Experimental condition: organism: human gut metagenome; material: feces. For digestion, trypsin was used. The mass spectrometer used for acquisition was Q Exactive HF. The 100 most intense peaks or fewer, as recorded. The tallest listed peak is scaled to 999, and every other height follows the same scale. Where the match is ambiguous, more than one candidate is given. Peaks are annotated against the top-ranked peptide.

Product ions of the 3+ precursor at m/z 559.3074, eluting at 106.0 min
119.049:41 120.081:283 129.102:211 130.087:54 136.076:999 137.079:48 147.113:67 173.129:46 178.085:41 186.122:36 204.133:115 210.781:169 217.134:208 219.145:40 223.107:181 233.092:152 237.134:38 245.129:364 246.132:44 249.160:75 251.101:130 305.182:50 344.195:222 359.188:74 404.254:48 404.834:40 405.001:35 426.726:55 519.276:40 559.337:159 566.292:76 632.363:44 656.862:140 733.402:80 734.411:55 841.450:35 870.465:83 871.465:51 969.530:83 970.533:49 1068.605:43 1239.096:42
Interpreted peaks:
- y(1), 147.11
- y(2), 204.13
- y(3), 305.18
- y(4), 404.25
- y(5), 519.28
- y(6), 632.36
- y(7), 733.40
- y(8), 870.47
- y(9), 969.53
- y(10), 1068.61
- y(12)^2, 656.86
- b(2), 251.10
- y(1)-H2O, 129.10
- y(1)-NH3, 130.09
- y(2)-H2O, 186.12
- y(8)-H2O^2, 426.73
- b(2)-H2O, 233.09
- a(2), 223.11
- internal PF-CO, 217.13
- internal VH, 237.13
- internal PF, 245.13
- internal PFV, 344.20
- immonium F, 120.08
- immonium Y, 136.08
- immonium Y M+1, 137.08
- internal PF M+1, 246.13
- y(7) M+1, 734.41
- y(8) M+1, 871.47
- y(9) M+1, 970.53
Best candidate: YSLPFVVHTLDVTGK, 99%
Chemical formula: C79H122N18O22
Calculated monoisotopic mass: 1674.8981 Da
Mass error: +1.3 ppm
Intensity explained: 82%
Bond coverage: 12 of 14
Precursor neutral mass: 1674.900 Da
Order not shown by the fragments: Y1-S2, P4-F5